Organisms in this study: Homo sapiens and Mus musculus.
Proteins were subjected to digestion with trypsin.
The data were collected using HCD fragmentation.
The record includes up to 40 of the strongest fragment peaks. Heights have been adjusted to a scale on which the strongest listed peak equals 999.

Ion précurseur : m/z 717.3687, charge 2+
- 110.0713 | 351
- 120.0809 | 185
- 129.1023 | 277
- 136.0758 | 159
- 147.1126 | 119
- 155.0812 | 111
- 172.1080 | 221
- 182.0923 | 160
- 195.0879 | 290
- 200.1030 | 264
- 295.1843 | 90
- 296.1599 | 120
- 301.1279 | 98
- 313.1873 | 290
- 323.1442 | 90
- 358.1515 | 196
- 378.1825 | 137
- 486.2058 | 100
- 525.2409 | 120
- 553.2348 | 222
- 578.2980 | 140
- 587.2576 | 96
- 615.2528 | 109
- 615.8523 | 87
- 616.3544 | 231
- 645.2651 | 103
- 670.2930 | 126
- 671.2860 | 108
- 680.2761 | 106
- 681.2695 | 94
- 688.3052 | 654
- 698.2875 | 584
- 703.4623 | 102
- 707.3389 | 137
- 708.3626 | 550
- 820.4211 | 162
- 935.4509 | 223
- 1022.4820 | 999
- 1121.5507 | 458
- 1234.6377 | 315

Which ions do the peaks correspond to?
y1 at 147.11; y4 at 378.18; y6 at 578.30; y7 at 707.34; y8 at 820.42; y9 at 935.45; y10 at 1022.48; y11 at 1121.55; y12 at 1234.64; b2 at 200.10; b3 at 313.19; y1-H2O at 129.10; b2-H2O at 182.09; b3-NH3 at 296.16; a2 at 172.11; parent-H2O 2+ at 708.36

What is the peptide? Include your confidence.
  QALVSDLESICGAK, 99%

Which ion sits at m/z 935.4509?
Ion y9 is the peak at m/z 935.4509: the last 9 residues (DLESICGAK), charge 1+.